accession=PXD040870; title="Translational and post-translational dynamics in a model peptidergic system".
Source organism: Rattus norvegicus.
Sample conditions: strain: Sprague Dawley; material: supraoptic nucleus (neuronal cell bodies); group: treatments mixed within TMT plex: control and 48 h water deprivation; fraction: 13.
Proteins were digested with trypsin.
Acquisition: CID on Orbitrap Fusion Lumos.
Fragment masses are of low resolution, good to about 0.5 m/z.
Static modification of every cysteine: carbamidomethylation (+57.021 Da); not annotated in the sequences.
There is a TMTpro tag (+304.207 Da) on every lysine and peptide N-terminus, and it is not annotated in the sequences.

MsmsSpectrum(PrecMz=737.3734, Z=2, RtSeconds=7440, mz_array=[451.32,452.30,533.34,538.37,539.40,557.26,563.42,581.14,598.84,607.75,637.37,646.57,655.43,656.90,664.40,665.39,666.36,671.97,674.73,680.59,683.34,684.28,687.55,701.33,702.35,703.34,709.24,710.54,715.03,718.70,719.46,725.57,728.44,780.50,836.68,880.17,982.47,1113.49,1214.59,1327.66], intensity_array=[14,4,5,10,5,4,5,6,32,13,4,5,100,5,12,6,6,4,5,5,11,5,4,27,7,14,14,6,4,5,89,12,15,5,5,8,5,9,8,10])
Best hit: FWDASAMTLQ (probable)
PTMs: only the fixed ones | Chemical formula: C61[13C]7H101N13[15N]2O19S | Calculated monoisotopic mass: 1472.7294 Da | Precursor mass error: +1.9 ppm | Bonds covered: 5 of 9 | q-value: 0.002 | Taxon: Rattus norvegicus | Precursor neutral mass: 1472.732 Da | Specificity: one end was not made by the enzyme
Peaks accounted for: 563.42 y5; 982.47 b6; 1113.49 b7; 1214.59 b8; 1327.66 b9; 703.34 y7-H2O; 725.57 a3; 728.44 precursor-H2O^2